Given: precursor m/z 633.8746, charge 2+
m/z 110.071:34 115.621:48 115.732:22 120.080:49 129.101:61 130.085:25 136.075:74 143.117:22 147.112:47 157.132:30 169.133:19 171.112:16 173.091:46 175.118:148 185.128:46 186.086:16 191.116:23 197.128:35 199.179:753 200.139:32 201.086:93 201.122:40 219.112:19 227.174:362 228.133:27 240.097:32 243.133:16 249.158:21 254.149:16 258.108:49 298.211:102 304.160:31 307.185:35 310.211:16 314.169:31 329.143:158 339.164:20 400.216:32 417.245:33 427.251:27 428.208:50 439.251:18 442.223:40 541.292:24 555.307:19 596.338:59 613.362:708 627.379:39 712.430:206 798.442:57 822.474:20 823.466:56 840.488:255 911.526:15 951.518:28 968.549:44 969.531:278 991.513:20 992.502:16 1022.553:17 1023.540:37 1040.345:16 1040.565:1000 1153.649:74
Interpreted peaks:
157.132  IA-CO internal
169.133  VP-CO internal
173.091  AE-CO internal
175.118  y1
185.128  IA internal
197.128  VP internal
199.179  a2
200.139  QV-CO internal
201.086  AE internal
227.174  b2
228.133  QV internal
240.097  EQ-H2O internal
243.133  IE internal
258.108  EQ internal
298.211  b3
304.160  y2
307.185  y5++
310.211  PVI internal
314.169  IAE internal
329.143  AEQ internal
400.216  y3-NH3
417.245  y3
427.251  b4
428.208  AEQV internal
439.251  PVIE internal
442.223  IAEQ internal
555.307  b5
596.338  y5-NH3
613.362  y5
712.430  y6
822.474  y7-H2O
823.466  y7-NH3
840.488  y7
951.518  y8-H2O
969.531  y8
1022.553  y9-H2O
1023.540  y9-NH3
1040.565  y9
1153.649  y10
Putative IDs: {"IIAEQVPVIER": "99%"}
Elemental formula: C57H99N15O17 | Matched intensity: 86% | Bonds covered: 9 of 10 | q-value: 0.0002

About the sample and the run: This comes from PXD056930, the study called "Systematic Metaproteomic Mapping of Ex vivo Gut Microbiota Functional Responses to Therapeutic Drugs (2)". Ex vivo fecal microbiota cultured with drugs; proteins trypsin-digested; label-free nanoLC-MS/MS on C18 tip column, 1 h gradient, Orbitrap Exploris 480, DDA top-15 HCD. Digestion enzyme: trypsin. Fragment spectra were generated by HCD and measured on Orbitrap Exploris 480.